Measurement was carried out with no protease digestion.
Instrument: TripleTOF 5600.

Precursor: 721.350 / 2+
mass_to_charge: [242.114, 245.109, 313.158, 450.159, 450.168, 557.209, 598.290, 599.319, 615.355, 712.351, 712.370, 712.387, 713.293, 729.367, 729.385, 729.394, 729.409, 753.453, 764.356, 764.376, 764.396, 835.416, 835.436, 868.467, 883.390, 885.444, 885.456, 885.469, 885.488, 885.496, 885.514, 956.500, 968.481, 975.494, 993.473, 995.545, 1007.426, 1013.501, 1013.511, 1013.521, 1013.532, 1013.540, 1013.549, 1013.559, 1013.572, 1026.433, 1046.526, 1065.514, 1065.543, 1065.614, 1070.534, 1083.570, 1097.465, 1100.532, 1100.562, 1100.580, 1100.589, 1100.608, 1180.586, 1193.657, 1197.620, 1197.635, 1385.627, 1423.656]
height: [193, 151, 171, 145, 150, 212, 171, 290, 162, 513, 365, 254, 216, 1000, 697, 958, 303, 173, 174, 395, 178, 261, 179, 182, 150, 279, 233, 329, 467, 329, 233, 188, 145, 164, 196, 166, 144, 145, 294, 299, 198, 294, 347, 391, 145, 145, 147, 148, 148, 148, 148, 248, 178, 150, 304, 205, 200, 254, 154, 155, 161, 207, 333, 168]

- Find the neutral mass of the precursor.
  A neutral mass of 1440.685 Da follows from (m/z − 1.00728) × 2.

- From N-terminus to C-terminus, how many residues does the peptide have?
  14 residues.

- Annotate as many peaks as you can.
  y6 729.385
y8 +GV 885.488
y9 +A 956.500
y10 +G 1013.540
y11 +S 1100.562
y12 +P 1197.620
y12 2+ 599.319
b6 557.209
b8 +GV 713.293
b12 1180.586
y6-NH3 712.370
y8-NH3 868.467
y10-H2O 995.545
y11-NH3 1083.570
prec-H2O 2+ 712.351
int PSG 242.114

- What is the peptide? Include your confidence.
  #1 EDPSGAGVPRTLEN	firm, 99%

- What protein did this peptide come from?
  Transient receptor potential cation channel subfamily V member 2 (TRPV2, Q9Y5S1), residues 723 to 736.

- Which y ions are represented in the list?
  y6, y8, y9, y10, y11 and y12.

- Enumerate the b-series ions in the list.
  b6, b8 and b12.